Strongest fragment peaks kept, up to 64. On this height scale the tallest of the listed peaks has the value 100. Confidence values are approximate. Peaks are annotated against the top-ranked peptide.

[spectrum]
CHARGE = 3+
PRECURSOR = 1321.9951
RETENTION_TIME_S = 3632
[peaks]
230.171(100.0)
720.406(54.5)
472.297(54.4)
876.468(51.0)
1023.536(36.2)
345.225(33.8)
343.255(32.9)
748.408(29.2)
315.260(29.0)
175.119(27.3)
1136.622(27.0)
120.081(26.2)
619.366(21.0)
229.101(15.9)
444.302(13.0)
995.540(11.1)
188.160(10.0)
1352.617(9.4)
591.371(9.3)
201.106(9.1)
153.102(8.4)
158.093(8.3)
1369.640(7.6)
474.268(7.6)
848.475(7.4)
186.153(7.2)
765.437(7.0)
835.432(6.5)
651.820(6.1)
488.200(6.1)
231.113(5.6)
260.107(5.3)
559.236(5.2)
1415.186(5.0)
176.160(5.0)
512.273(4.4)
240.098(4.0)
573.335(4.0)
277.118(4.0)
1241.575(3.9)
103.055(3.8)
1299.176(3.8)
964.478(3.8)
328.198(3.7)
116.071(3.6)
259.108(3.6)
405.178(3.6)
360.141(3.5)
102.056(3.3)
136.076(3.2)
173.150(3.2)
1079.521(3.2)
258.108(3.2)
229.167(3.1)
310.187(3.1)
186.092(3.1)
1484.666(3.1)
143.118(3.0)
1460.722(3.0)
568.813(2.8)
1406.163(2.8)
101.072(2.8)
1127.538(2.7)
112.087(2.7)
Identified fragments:
y1 +R 175.119
y3 +GL 345.225
y4 +E 474.268
y5 +V 573.335
y6 +F 720.406
y7 +D 835.432
y8 +E 964.478
y9 +Y 1127.538
y11 +GG 1241.575
y12 +Q 1369.640
y13 +D 1484.666
b1 +(tmt)-I 343.255
b2 +E 472.297
b3 +F 619.366
b4 +E 748.408
b5 +Q 876.468
b6 +F 1023.536
b7 +L 1136.622
y1-NH3 158.093
y3-NH3 328.198
y12-NH3 1352.617
y23-NH3²⁺ 1406.163
a1 315.260
a2 444.302
a3 591.371
a5 848.475
a6 995.540
int PM-CO 201.106
int PM 229.101
int EQ-H2O 240.098
int EQ 258.108
int EF-H2O 259.108
int MQ 260.107
int EF 277.118
int PMM 360.141
int FEQ 405.178
int PMMQ 488.200
int PMMQA 559.236
immonium Q 101.072
immonium E 102.056
immonium R-NH3 112.087
immonium F 120.081
immonium Y 136.076
tag ion 230.171
Best candidate: (tmt)-IEFEQFLPMMQAISNNK(tmt)DQGGYEDFVEGLR
Estimated confidence: firm
Theoretical neutral mass: 3962.9589 Da; Error: +1.2 ppm; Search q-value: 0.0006; Protein: Myosin light chain 1/3, skeletal muscle isoform (Myl1, P05977); Protein positions: 102-131

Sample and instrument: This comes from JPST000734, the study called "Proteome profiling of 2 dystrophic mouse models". Sample source (organism): Mus musculus. Experimental condition: strain: C57BL/6 background; material: tibialis anterior muscle; health: mixed: healthy and Duchenne muscular dystrophy models; multiplexed genotypes: wild type, mdx, mdx52 (3 mice each); fraction: IEF fraction 22. For digestion, trypsin was used. Mass spectrometer Q Exactive, fragmentation HCD.